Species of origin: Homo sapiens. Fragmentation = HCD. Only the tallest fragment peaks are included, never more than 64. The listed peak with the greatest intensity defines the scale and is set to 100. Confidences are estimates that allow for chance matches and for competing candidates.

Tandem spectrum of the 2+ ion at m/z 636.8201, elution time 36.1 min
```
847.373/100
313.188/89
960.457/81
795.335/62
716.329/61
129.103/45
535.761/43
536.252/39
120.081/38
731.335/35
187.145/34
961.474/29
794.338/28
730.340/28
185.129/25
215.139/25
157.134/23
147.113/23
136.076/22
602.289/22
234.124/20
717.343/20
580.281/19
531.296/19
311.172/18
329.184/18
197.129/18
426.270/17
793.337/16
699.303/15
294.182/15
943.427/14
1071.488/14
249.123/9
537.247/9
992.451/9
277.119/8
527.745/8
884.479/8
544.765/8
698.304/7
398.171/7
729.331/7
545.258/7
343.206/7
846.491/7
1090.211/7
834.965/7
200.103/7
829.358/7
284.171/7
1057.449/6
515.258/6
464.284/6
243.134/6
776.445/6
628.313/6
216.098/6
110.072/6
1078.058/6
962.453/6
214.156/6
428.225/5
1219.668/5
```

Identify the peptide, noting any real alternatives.
LAQLMNSSGSHK
Match confidence: very high, 99%

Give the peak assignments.
110.07 = immonium H, 129.10 = y1-18, 147.11 = y1, 157.13 = a2, 185.13 = b2, 200.10 = int. AQ, 284.17 = y2, 313.19 = b3, 426.27 = b4, 428.23 = y4, 515.26 = y5, 535.76 = y10-18^2+, 536.25 = y10-17^2+, 544.77 = y10^2+, 580.28 = y11^2+, 602.29 = y6, 628.31 = precursor-17^2+, 699.30 = y7-17, 716.33 = y7, 829.36 = y8-18, 847.37 = y8, 943.43 = y9-17, 960.46 = y9, 1071.49 = y10-17

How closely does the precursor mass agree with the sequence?
Compared with the calculated m/z (636.8219), the error amounts to -2.8 ppm.

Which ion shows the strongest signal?
m/z 847.373 is identified as y8, representing the last 8 residues (MNSSGSHK), charge 1+.